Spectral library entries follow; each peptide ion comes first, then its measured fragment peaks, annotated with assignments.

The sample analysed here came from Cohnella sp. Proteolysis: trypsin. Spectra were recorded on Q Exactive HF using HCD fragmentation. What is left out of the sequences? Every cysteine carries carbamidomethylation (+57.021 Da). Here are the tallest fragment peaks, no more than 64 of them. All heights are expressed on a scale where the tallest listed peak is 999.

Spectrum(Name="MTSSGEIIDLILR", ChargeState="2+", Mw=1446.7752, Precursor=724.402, mz=[101.0714,102.0554,104.0536,109.9205,120.0814,128.1072,129.1027,133.0859,136.0762,143.1068,147.1135,158.0951,159.0921,160.0798,173.1295,175.1201,177.1131,178.0530,184.0742,199.1090,199.1819,200.1403,205.1009,211.1448,215.0847,227.1039,227.1758,233.0964,255.1701,302.1193,303.5046,340.1863,350.8962,401.5573,514.3754,525.2504,571.3204,629.3970,664.3796,673.0321,718.4115,742.4821,845.8843,855.5710,909.4777,916.4896,959.4656,984.6260,1010.4930,1041.6420,1043.5557,1128.6603,1215.6885], intensity=[139,191,356,106,422,272,315,999,316,168,192,117,247,350,133,325,443,148,108,167,178,108,519,110,244,260,197,379,201,213,795,193,117,114,209,143,118,337,137,129,183,544,140,528,157,178,129,229,247,288,153,445,602], label=["","immonium E","immonium M","","","","","","","","","y1-NH3","","","","y1","","","","","","","a2","","b2-H2O","","","b2","","b3-H2O","","","","","y4","","","y5","","","","y6","","y7","","","","y8","","y9","","y10","y11"])
Est. probability: 99%

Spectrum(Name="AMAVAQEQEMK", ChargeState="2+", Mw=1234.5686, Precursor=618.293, mz=[101.0712,122.6841,127.0861,129.0659,129.1022,130.0860,134.9926,136.0756,143.1180,147.1130,160.0430,169.0977,171.1128,175.0901,175.1192,178.0529,197.1278,203.0847,210.0262,217.6418,226.1183,250.1171,258.1086,259.1401,274.1224,303.5105,346.2073,402.8278,422.6450,433.2427,446.2796,451.9881,492.7652,501.7695,503.2924,600.3166,601.2896,608.7878,609.7807,664.3630,665.3810,750.2893,792.3480,863.3967,962.4678,993.4559,1033.4929], intensity=[424,139,444,478,733,339,218,340,221,432,155,194,301,657,404,261,197,841,270,469,155,160,164,185,988,606,213,149,158,360,249,164,196,176,826,209,286,274,219,664,193,158,216,999,455,216,623], label=["immonium Q","","","","y1-H2O","y1-NH3","","","","y1","","","","a2","","","","b2","","","","","","","b3","","","","","","","","","","","","","","precursor-NH3^2","","","","y6","y7","y8","","y9"])
Est. probability: 99%

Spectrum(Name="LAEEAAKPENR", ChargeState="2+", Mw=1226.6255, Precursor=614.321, mz=[112.1059,129.1027,157.1339,185.1288,216.2930,217.6365,217.6563,238.7485,243.1088,276.1811,289.1603,289.6574,303.5007,330.1315,393.2145,515.2589,522.2586,524.9084,557.7773,640.5524,714.3912,785.4228,914.4745,1043.4965], intensity=[378,399,223,466,347,585,269,243,270,231,380,313,999,274,323,759,317,302,400,254,551,435,403,288], label=["","","a2","b2","","","","","","","y2","","","internal-AEE","y7^2","y4","y9^2","","y10^2","","y6","y7","y8","y9"])
Est. probability: 99%

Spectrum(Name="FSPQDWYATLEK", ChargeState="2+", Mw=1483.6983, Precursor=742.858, mz=[101.0718,110.0720,115.0873,120.0812,129.1026,130.0866,133.0436,136.0761,143.1186,147.1131,155.0821,171.1136,175.1201,181.1348,198.1250,199.1816,201.1241,207.1130,209.1297,212.1053,226.1191,235.1089,240.0980,243.1348,258.1098,303.5277,328.1987,339.1671,341.1456,356.1947,441.2853,470.3094,490.2883,561.3270,617.2917,625.8066,724.3851,733.3804,734.3834,805.4588,807.4478,829.4369,871.4730,874.4719,878.9667,910.4594,916.4243,924.4952,935.5084,935.9995,936.4884,992.5392,1015.5092,1025.4983,1033.5487,1056.5712,1114.1094,1128.5840,1144.5859,1153.5513,1170.6411,1250.6147,1257.6807,1258.6658], intensity=[88,92,52,309,224,60,82,114,57,195,61,74,149,60,65,61,59,216,75,51,274,96,402,51,77,128,56,126,149,67,59,94,76,114,189,999,141,68,86,62,191,64,130,51,152,145,168,58,91,273,122,131,121,305,64,68,116,61,90,117,55,168,98,76], label=["immonium Q","","","immonium F","y1-H2O","y1-NH3","","immonium Y","","y1","","","","","","","","a2","","","","b2","","","","","","","internal-PQD","","","","y4","y5","y10-NH3^2","y10^2","y6","","","","","","","","","y7","","","","","","","","y8","","","","","","y9","","y10","",""])
Est. probability: 99%

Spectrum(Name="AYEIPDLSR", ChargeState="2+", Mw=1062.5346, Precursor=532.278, mz=[102.0554,110.0716,120.0811,129.1027,130.0866,134.9937,136.0758,139.0505,141.1026,147.1131,169.0975,169.1334,173.1290,175.1191,183.1497,185.1656,187.1441,191.1183,197.1288,201.0869,203.0199,207.1131,215.1393,219.1130,235.1083,243.1343,244.1662,268.1660,276.1676,290.1504,292.1036,293.1133,294.1569,303.4958,303.5382,307.1428,310.2130,314.1725,348.1555,357.1573,364.1503,375.2363,391.1989,419.1901,458.2982,472.2885,481.2092,496.7376,514.3000,570.2899,571.3552,587.3155,596.2346,662.3840,672.4060,683.2651,700.3975,743.4402,796.3506,820.4553,829.4425,895.4167,909.4736,949.5007], intensity=[68,70,241,186,60,76,461,50,228,124,362,156,49,87,67,52,98,77,227,116,57,739,498,183,598,278,122,175,52,137,75,87,94,56,66,53,62,83,73,67,396,235,85,108,207,94,75,275,116,52,61,999,70,58,128,373,252,76,492,315,390,267,55,130], label=["immonium E","","","","","","immonium Y","","","","","","","y1","","","","","","","","a2","","","b2","","","","","","","","","","","","","","","","b3","y3","","","","","","","","y5-NH3","","y5","","","","","y6","","","","y7","","",""])
Est. probability: 95%